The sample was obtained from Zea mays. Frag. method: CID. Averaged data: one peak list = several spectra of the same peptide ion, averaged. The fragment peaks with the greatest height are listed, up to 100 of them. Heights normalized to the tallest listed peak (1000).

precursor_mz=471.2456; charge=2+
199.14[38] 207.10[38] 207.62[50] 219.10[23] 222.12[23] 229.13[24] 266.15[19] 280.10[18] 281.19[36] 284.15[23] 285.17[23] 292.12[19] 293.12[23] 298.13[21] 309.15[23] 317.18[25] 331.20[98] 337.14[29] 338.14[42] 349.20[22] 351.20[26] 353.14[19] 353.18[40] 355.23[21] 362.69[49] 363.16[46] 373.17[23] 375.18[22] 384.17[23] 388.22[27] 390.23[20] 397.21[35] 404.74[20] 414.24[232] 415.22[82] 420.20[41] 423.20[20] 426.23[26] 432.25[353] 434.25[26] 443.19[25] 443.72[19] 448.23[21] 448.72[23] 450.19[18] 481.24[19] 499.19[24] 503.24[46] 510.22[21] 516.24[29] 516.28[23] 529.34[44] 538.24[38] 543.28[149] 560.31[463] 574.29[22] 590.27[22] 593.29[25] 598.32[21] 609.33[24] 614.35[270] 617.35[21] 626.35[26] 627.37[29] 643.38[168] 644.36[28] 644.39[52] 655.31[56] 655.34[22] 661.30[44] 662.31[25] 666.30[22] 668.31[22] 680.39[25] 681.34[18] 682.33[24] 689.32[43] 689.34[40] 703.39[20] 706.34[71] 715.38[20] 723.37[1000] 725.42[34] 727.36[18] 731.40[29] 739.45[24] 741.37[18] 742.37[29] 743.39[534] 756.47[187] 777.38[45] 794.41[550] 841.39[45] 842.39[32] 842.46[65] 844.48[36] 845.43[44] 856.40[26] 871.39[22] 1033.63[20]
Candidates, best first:
#1 FAYQTGVR, 99%
Modified residues: none
Calculated monoisotopic mass: 940.4767 Da
Explained intensity: 49%
Bond coverage: 6 of 7
Interpreted peaks: y6 723.37 | y7 794.41 | y5 560.31 | y4 432.25 | y4-H2O 414.24 | y5-NH3 543.28 | y3 331.20 | y4-NH3 415.22 | y6-NH3 706.34 | y4-H2O++ 207.62 | int(AYQ) 363.16 | y7-NH3 777.38 | y6-H2O++ 353.18 | b2 219.10 | b6 668.31 | b4 510.22 | int(YQ) 292.12 | int(YQTG) 450.19